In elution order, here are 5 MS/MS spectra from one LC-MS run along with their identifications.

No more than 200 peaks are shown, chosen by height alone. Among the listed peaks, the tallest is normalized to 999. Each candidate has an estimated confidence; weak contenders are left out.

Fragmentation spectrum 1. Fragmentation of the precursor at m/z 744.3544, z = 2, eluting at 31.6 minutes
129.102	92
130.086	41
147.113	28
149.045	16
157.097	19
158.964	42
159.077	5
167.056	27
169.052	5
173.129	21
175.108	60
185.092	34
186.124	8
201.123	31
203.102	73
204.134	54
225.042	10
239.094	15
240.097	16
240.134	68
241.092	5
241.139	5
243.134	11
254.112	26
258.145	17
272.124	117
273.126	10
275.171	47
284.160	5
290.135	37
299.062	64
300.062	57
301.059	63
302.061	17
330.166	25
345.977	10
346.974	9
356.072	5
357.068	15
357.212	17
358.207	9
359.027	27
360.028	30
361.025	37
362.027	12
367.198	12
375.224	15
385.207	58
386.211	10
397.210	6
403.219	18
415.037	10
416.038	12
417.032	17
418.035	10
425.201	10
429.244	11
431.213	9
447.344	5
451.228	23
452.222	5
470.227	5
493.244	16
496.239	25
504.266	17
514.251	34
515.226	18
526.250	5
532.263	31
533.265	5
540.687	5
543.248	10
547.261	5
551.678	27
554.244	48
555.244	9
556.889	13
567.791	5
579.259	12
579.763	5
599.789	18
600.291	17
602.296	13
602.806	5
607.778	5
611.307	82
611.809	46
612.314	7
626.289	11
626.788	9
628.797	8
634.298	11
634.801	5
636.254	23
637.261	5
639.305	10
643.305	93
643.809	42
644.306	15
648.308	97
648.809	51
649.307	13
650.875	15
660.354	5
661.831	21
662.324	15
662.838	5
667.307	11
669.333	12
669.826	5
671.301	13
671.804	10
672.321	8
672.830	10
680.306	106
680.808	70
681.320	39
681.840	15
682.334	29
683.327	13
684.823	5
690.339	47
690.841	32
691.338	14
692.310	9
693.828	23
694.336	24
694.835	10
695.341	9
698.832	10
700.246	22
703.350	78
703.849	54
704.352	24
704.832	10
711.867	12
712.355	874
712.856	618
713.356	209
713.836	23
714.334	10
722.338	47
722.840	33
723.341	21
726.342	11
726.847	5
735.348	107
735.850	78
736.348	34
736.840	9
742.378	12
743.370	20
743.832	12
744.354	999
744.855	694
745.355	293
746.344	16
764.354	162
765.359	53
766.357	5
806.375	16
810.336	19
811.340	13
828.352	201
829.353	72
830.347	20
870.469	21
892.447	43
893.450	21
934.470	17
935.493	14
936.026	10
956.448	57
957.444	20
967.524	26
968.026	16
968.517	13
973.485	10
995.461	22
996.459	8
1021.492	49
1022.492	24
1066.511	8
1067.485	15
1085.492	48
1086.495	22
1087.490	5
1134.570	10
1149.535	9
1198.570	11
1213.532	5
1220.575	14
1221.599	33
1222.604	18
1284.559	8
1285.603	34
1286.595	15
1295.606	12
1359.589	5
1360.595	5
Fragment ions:
y_1-H2O: 129.102
y_1-NH3: 130.086
y_1: 147.113
a_2: 175.108
b_2-H2O: 185.092
y_2-H2O: 186.124
b_2: 203.102
y_2: 204.134
y_3-NH3: 258.145
b_3-H2O: 272.124
b_3-H2O 13C: 273.126
y_3: 275.171
b_3: 290.135
SLE internal: 330.166
y_4-CH4SO: 358.207
a_4: 375.224
b_4-H2O: 385.207
b_4-H2O 13C: 386.211
b_4: 403.219
y_5-CH4SO: 429.244
TSLE internal: 431.213
y_5: 493.244
a_5: 504.266
b_5-H2O: 514.251
b_5: 532.263
b_5 13C: 533.265
y_10(2+): 543.248
y_11-CH4SO(2+): 567.791
y_11(2+): 599.789
y_11(2+) 13C: 600.291
y_12-CH4SO(2+): 611.307
y_12-CH4SO(2+) 13C: 611.809
y_12-CH4SO(2+) 13C2: 612.314
y_12-H2O(2+): 634.298
y_12-H2O(2+) 13C: 634.801
y_12(2+): 643.305
y_12(2+) 13C: 643.809
y_12(2+) 13C2: 644.306
b_6: 660.354
y_13-CH4SO(2+): 661.831
b_13(2+): 671.301
b_13(2+) 13C: 671.804
y_13-H2O(2+): 684.823
y_13(2+): 693.828
y_13(2+) 13C: 694.336
y_13(2+) 13C2: 694.835
y_13(2+) 13C3: 695.341
prec-CH4SO(2+): 712.355
prec-CH4SO(2+) 13C: 712.856
prec-CH4SO(2+) 13C2: 713.356
prec-H2O(2+): 735.348
prec-H2O(2+) 13C: 735.850
prec-H2O(2+) 13C2: 736.348
prec(2+): 744.354
prec(2+) 13C: 744.855
prec(2+) 13C2: 745.355
y_8-CH4SO: 764.354
y_8-CH4SO 13C: 765.359
y_8-CH4SO 13C2: 766.357
y_8-H2O: 810.336
y_8-H2O 13C: 811.340
y_8: 828.352
y_8 13C: 829.353
y_9-CH4SO: 892.447
y_9-CH4SO 13C: 893.450
y_9: 956.448
y_9 13C: 957.444
b_9: 995.461
b_9 13C: 996.459
y_10-CH4SO: 1021.492
y_10-CH4SO 13C: 1022.492
b_10: 1066.511
y_10-H2O: 1067.485
y_10: 1085.492
y_10 13C: 1086.495
y_10 13C2: 1087.490
y_11-CH4SO: 1134.570
b_11-CH4SO: 1149.535
y_11: 1198.570
b_11: 1213.532
b_12-CH4SO: 1220.575
y_12-CH4SO: 1221.599
y_12-CH4SO 13C: 1222.604
y_12: 1285.603
Rank 1: TTSLEKPSEAM[Oxidation]AGK, carrying a sodium ion in place of a proton (+21.982 Da) at an undetermined site
Match probability: 0.90

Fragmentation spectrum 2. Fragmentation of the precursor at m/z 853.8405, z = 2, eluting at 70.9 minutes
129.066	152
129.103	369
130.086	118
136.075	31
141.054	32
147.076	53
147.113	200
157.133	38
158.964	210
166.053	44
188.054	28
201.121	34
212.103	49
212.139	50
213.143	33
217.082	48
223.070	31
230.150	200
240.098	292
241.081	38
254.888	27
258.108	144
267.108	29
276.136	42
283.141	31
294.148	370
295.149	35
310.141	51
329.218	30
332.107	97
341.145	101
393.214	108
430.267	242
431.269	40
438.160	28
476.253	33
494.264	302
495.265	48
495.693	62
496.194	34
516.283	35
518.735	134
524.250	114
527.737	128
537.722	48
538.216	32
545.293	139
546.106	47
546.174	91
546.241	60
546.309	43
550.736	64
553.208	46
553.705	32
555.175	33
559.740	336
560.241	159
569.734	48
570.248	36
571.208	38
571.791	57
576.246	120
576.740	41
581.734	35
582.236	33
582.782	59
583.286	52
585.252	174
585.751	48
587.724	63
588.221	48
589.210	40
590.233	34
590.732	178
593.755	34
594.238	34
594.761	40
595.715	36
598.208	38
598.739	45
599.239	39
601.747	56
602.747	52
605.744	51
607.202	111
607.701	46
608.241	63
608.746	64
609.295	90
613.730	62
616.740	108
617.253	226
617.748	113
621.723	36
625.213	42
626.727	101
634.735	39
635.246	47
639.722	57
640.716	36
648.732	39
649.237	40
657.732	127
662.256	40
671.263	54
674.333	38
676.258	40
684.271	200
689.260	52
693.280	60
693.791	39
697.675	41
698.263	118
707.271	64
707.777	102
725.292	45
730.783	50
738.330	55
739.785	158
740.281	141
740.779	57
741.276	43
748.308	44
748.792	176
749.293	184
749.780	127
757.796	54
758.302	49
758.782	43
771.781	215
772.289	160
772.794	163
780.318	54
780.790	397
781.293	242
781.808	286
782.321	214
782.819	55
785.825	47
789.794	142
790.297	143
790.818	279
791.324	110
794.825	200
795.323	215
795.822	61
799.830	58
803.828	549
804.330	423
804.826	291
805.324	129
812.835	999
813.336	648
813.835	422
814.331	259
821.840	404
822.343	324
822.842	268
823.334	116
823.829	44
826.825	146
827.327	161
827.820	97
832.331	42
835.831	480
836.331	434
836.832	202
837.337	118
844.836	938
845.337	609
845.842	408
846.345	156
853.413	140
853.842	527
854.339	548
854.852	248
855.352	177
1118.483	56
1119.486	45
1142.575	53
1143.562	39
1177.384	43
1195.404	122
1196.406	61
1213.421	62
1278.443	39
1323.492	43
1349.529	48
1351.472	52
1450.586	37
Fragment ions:
y_1-H2O: 129.103
y_1-NH3: 130.086
y_1: 147.113
y_2-CH4SO: 230.150
b_2-H2O: 240.098
b_2-NH3: 241.081
b_2: 258.108
y_2-H2O: 276.136
y_2: 294.148
y_2 13C: 295.149
y_3-CH4SO: 329.218
TDD internal: 332.107
b_3-H2O: 341.145
y_3: 393.214
y_4-CH4SO: 430.267
y_4-CH4SO 13C: 431.269
y_4-H2O: 476.253
y_4: 494.264
y_4 13C: 495.265
y_10-CH4SO(2+): 527.737
y_5-CH4SO: 545.293
y_10-H2O(2+): 550.736
y_10(2+): 559.740
y_10(2+) 13C: 560.241
b_5-H2O: 571.208
y_11-CH4SO(2+): 585.252
y_11-CH4SO(2+) 13C: 585.751
b_5: 589.210
y_11-H2O(2+): 608.241
y_11-NH3(2+): 608.746
y_5: 609.295
y_11(2+): 617.253
y_13(2+): 725.292
y_14-H2O(2+): 780.318
prec-CH4SO(2+): 821.840
prec-CH4SO(2+) 13C: 822.343
prec-CH4SO(2+) 13C2: 822.842
b_8: 832.331
prec-H2O(2+): 844.836
prec-H2O(2+) 13C: 845.337
prec-H2O(2+) 13C2: 845.842
prec-H2O(2+) 13C3: 846.345
prec(2+): 853.842
prec(2+) 13C: 854.339
y_10: 1118.483
y_10 13C: 1119.486
b_11-H2O: 1195.404
b_11-H2O 13C: 1196.406
b_11: 1213.421
Rank 1: EQTDDGVSVEDTVM[Oxidation]K with a calcium ion in place of two protons (+37.947 Da); the site is not settled
Match probability: 0.90

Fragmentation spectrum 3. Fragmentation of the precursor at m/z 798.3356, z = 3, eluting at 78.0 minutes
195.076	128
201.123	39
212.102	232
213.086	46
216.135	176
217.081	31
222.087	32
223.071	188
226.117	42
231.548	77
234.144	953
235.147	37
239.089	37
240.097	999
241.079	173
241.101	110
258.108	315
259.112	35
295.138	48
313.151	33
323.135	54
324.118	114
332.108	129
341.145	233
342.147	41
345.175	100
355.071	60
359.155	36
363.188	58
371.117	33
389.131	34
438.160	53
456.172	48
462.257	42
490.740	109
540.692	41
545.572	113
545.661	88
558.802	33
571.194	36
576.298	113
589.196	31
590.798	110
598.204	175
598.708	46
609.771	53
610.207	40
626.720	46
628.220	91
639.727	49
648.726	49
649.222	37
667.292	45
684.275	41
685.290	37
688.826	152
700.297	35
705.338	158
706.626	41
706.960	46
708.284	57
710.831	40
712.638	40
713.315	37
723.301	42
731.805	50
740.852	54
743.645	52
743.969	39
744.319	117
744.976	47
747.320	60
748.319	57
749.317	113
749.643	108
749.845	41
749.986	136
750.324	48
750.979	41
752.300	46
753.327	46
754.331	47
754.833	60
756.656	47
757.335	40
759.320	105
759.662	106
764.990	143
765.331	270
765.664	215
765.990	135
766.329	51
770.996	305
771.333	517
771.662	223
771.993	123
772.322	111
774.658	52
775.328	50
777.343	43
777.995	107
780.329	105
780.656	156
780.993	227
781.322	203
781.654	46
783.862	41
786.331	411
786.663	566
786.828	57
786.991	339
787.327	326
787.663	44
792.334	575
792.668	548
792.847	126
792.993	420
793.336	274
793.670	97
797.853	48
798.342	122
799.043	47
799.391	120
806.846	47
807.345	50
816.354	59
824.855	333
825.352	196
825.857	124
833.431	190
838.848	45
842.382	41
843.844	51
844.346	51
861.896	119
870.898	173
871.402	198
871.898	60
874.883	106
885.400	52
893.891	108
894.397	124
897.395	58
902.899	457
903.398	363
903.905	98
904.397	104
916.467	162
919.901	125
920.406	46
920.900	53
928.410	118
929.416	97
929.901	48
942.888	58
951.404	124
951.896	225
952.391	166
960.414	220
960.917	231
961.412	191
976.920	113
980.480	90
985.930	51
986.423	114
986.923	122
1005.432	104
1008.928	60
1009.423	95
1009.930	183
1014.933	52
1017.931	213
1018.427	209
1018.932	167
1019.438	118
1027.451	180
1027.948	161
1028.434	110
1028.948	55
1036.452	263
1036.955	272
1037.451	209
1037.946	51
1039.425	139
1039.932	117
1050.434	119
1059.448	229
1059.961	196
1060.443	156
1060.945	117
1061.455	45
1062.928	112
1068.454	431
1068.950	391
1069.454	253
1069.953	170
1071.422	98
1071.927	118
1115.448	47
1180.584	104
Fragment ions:
TV internal: 201.123
y_2-H2O: 216.135
TD internal: 217.081
y_2: 234.144
y_2 13C: 235.147
b_2-H2O: 240.097
b_2-NH3: 241.079
b_2-H2O 13C: 241.101
b_2: 258.108
b_2 13C: 259.112
TDD internal: 332.108
b_3-H2O: 341.145
b_3-H2O 13C: 342.147
y_3-H2O: 345.175
b_3: 359.155
y_3: 363.188
TDDG internal: 389.131
b_4-H2O: 456.172
y_4: 462.257
y_8(2+): 490.740
b_5-H2O: 571.194
y_5: 576.298
y_10(2+): 590.798
b_6-H2O: 628.220
y_11(2+): 667.292
y_6: 705.338
y_19(3+): 712.638
y_12-NH3(2+): 723.301
y_12(2+): 731.805
prec-H2O(3+): 792.334
prec-H2O(3+) 13C: 792.668
prec(3+): 798.342
y_14(2+): 824.855
y_14(2+) 13C: 825.352
y_14(2+) 13C2: 825.857
y_7: 833.431
y_16-CH4SO(2+): 870.898
y_16-CH4SO(2+) 13C: 871.402
y_16-CH4SO(2+) 13C2: 871.898
y_16-H2O(2+): 893.891
y_16-H2O(2+) 13C: 894.397
y_16(2+): 902.899
y_16(2+) 13C: 903.398
y_16(2+) 13C2: 903.905
y_8-CH4SO: 916.467
y_17-CH4SO(2+): 928.410
y_17-H2O(2+): 951.404
y_17-NH3(2+): 951.896
y_17-NH3(2+) 13C: 952.391
y_17(2+): 960.414
y_17(2+) 13C: 960.917
y_17(2+) 13C2: 961.412
y_8: 980.480
y_18-CH4SO(2+): 985.930
y_18-CH4SO(2+) 13C: 986.423
y_18-CH4SO(2+) 13C2: 986.923
y_18-H2O(2+): 1008.928
y_18-NH3(2+): 1009.423
y_18-NH3(2+) 13C: 1009.930
y_18(2+): 1017.931
y_18(2+) 13C: 1018.427
y_18(2+) 13C2: 1018.932
y_18(2+) 13C3: 1019.438
y_19-CH4SO(2+): 1036.452
y_19-CH4SO(2+) 13C: 1036.955
y_19-CH4SO(2+) 13C2: 1037.451
y_19-CH4SO(2+) 13C3: 1037.946
y_19-H2O(2+): 1059.448
y_19(2+): 1068.454
y_19(2+) 13C: 1068.950
y_19(2+) 13C2: 1069.454
y_19(2+) 13C3: 1069.953
b_19-H2O(2+): 1071.422
b_19-H2O(2+) 13C: 1071.927
b_20-NH3(2+): 1115.448
y_10: 1180.584
Rank 1: EQTDDGVSVEDTVM[Oxidation]KENVESK, carrying a calcium ion in place of two protons (+37.947 Da) at an undetermined site
Match probability: 0.90

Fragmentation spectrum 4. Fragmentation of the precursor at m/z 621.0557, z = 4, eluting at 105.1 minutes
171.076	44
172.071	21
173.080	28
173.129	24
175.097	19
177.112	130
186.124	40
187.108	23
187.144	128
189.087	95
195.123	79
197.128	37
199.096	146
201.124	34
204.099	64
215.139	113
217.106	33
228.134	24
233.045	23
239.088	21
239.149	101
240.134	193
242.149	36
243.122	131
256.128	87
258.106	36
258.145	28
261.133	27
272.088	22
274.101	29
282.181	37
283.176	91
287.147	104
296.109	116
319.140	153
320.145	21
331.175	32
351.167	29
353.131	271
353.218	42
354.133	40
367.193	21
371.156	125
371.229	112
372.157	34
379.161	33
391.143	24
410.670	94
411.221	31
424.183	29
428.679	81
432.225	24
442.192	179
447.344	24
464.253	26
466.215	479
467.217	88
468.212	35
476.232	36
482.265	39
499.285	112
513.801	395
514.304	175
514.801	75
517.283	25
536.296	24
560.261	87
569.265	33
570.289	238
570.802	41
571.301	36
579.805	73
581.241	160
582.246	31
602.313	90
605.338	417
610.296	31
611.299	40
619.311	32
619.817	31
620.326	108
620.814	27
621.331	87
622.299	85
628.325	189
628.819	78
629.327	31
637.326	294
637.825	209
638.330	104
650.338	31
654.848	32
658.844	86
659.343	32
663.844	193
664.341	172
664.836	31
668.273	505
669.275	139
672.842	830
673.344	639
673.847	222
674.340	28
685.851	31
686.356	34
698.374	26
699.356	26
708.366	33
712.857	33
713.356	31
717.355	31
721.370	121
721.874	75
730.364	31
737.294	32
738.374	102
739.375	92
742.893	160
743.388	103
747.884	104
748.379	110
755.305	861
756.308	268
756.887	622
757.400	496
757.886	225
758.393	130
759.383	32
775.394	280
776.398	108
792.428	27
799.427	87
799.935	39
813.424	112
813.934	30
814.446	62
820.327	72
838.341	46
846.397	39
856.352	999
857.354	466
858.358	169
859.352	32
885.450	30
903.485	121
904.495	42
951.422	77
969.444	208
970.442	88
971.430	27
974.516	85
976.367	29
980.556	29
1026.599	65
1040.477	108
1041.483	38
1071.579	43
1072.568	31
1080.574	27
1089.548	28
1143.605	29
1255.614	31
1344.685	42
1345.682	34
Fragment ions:
TS-H2O internal: 171.076
b_3-H2O(2+): 177.112
IT-CO internal: 187.144
TS internal: 189.087
IT-H2O internal: 197.128
IT internal: 215.139
b_2-H2O: 240.134
LQ internal: 242.149
PAS internal: 256.128
QE internal: 258.106
b_2: 258.145
ASD internal: 274.101
PAI internal: 282.181
y_2: 296.109
y_3: 353.131
b_3-H2O: 353.218
y_3 13C: 354.133
PASD internal: 371.156
b_3: 371.229
PASD internal 13C: 372.157
TSSD internal: 391.143
y_8(2+): 428.679
PASDA internal: 442.192
y_4: 466.215
y_4 13C: 467.217
b_4-NH3: 482.265
b_4: 499.285
b_9(2+): 536.296
y_11-H2O(2+): 560.261
y_11(2+): 569.265
b_10-H2O(2+): 570.802
b_10-H2O(2+) 13C: 571.301
b_10(2+): 579.805
y_5: 581.241
y_5 13C: 582.246
b_5-NH3: 611.299
b_5: 628.325
b_11-NH3(2+): 628.819
b_5 13C: 629.327
b_11(2+): 637.326
b_11(2+) 13C: 637.825
b_11(2+) 13C2: 638.330
b_12-H2O(2+): 663.844
b_12-H2O(2+) 13C: 664.341
y_6: 668.273
y_6 13C: 669.275
b_12(2+): 672.842
b_12(2+) 13C: 673.344
b_12(2+) 13C2: 673.847
b_13-NH3(2+): 712.857
b_13-NH3(2+) 13C: 713.356
b_13(2+): 721.370
b_13(2+) 13C: 721.874
y_7-H2O: 737.294
b_14-H2O(2+): 747.884
b_14-NH3(2+): 748.379
y_7: 755.305
y_7 13C: 756.308
b_14(2+): 756.887
b_6: 775.394
b_6 13C: 776.398
b_15(2+): 813.424
y_8-H2O: 838.341
y_8: 856.352
y_8 13C: 857.354
y_8 13C2: 858.358
b_7: 903.485
b_7 13C: 904.495
y_9-H2O: 951.422
y_9: 969.444
y_9 13C: 970.442
y_10: 1040.477
y_10 13C: 1041.483
b_9: 1071.579
b_11-H2O: 1255.614
b_12: 1344.685
b_12 13C: 1345.682
Rank 1: KELQEFKPASDAPAITSSDLGC[+45.9877]K
Match probability: 0.90

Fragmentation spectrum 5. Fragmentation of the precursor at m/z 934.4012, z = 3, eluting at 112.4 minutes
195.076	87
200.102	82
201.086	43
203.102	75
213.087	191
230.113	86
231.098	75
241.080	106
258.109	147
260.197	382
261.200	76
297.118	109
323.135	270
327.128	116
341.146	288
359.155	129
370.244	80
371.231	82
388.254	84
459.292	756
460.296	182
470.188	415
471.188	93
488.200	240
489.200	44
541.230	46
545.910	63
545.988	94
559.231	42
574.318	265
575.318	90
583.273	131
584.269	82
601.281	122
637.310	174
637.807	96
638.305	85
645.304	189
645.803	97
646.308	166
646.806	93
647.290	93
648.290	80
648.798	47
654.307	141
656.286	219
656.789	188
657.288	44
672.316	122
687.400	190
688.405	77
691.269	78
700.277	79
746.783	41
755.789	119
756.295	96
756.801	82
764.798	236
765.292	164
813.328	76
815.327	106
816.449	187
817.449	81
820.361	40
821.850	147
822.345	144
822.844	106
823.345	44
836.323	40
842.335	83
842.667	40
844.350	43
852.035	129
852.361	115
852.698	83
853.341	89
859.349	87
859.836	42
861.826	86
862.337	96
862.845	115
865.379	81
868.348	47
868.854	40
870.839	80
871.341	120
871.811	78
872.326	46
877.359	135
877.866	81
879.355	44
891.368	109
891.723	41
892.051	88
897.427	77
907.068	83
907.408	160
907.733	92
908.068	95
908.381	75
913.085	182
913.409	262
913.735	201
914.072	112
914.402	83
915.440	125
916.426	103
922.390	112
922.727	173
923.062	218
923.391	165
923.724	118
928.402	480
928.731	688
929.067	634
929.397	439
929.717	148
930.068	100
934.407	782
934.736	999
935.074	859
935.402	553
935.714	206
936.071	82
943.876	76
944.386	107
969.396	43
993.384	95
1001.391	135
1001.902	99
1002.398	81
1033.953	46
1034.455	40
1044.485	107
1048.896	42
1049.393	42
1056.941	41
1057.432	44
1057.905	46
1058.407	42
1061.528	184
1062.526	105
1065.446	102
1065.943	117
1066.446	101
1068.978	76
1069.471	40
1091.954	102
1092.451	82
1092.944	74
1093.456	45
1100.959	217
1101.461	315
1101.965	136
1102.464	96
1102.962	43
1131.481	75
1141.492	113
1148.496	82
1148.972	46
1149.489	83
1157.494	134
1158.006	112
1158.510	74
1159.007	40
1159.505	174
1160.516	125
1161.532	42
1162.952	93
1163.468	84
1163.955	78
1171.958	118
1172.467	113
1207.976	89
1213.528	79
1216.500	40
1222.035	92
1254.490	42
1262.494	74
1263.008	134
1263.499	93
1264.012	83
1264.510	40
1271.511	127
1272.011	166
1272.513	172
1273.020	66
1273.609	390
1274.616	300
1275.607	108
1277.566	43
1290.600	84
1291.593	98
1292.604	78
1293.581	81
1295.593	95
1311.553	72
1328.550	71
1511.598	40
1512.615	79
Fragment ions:
AQ internal: 200.102
a_2: 203.102
b_2-H2O: 213.087
TQ internal: 230.113
b_2: 231.098
QE internal: 258.109
y_2: 260.197
y_2 13C: 261.200
PDN internal: 327.128
b_3-H2O: 341.146
b_3: 359.155
y_3-H2O: 370.244
y_3-NH3: 371.231
y_3: 388.254
y_4: 459.292
y_4 13C: 460.296
b_4-H2O: 470.188
b_4-H2O 13C: 471.188
b_4: 488.200
MEID internal: 489.200
y_5: 574.318
y_5 13C: 575.318
b_5-H2O: 583.273
b_5: 601.281
y_11(2+): 637.310
y_11(2+) 13C: 637.807
y_11(2+) 13C2: 638.305
b_6-H2O: 654.307
b_6: 672.316
y_6: 687.400
y_6 13C: 688.405
b_13-H2O(2+): 755.789
b_13-H2O(2+) 13C: 756.295
b_13-H2O(2+) 13C2: 756.801
b_13(2+): 764.798
b_14(2+): 813.328
y_7: 816.449
y_7 13C: 817.449
y_14(2+): 821.850
y_14(2+) 13C: 822.345
y_14(2+) 13C2: 822.844
y_14(2+) 13C3: 823.345
b_15-H2O(2+): 861.826
b_15(2+): 870.839
b_15(2+) 13C: 871.341
y_15(2+): 879.355
b_8-H2O: 897.427
b_8: 915.440
prec-H2O(3+): 928.402
prec-H2O(3+) 13C: 928.731
prec-H2O(3+) 13C2: 929.067
prec-H2O(3+) 13C3: 929.397
prec(3+): 934.407
prec(3+) 13C: 934.736
prec(3+) 13C2: 935.074
prec(3+) 13C3: 935.402
y_16(2+): 943.876
b_17(2+): 993.384
y_17(2+): 1001.391
b_9: 1044.485
b_18-H2O(2+): 1048.896
b_18-H2O(2+) 13C: 1049.393
y_18-NH3(2+): 1056.941
b_18(2+): 1057.905
b_18(2+) 13C: 1058.407
y_9: 1061.528
y_9 13C: 1062.526
y_18(2+): 1065.446
y_18(2+) 13C: 1065.943
y_18(2+) 13C2: 1066.446
y_19-H2O(2+): 1091.954
y_19-H2O(2+) 13C: 1092.451
y_19-H2O(2+) 13C2: 1092.944
y_19(2+): 1100.959
y_19(2+) 13C: 1101.461
y_19(2+) 13C2: 1101.965
y_19(2+) 13C3: 1102.464
b_10-H2O: 1141.492
y_20-H2O(2+): 1148.496
y_20-NH3(2+): 1148.972
y_20(2+): 1157.494
y_20(2+) 13C: 1158.006
y_20(2+) 13C2: 1158.510
y_20(2+) 13C3: 1159.007
b_10: 1159.505
b_10 13C: 1160.516
b_20-H2O(2+): 1162.952
b_20(2+): 1171.958
b_20(2+) 13C: 1172.467
y_21-NH3(2+): 1213.528
y_21(2+): 1222.035
b_22-H2O(2+): 1262.494
b_22-NH3(2+): 1263.008
b_22-NH3(2+) 13C: 1263.499
b_22-NH3(2+) 13C2: 1264.012
b_22-NH3(2+) 13C3: 1264.510
b_22(2+): 1271.511
b_22(2+) 13C: 1272.011
b_22(2+) 13C2: 1272.513
b_22(2+) 13C3: 1273.020
y_11: 1273.609
y_11 13C: 1274.616
Rank 1: ETQELAKDEDMAEPDNMEIDAQIK with a potassium ion in place of a proton (+37.956 Da) (unlocalised)
Match probability: 0.90

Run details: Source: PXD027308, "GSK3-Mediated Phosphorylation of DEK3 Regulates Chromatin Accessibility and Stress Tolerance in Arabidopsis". Material from Arabidopsis thaliana was analysed. Conditions of this sample: material: seedling nuclei; time: 10 days old; genotype: DEK3 T313D-GFP (phospho-mimic); treatment: GFP immunoprecipitation; extract: anti-GFP pull-down of cross-linked nuclear extract. The proteins had been digested by trypsin. Recorded with HCD fragmentation (instrument: Q Exactive).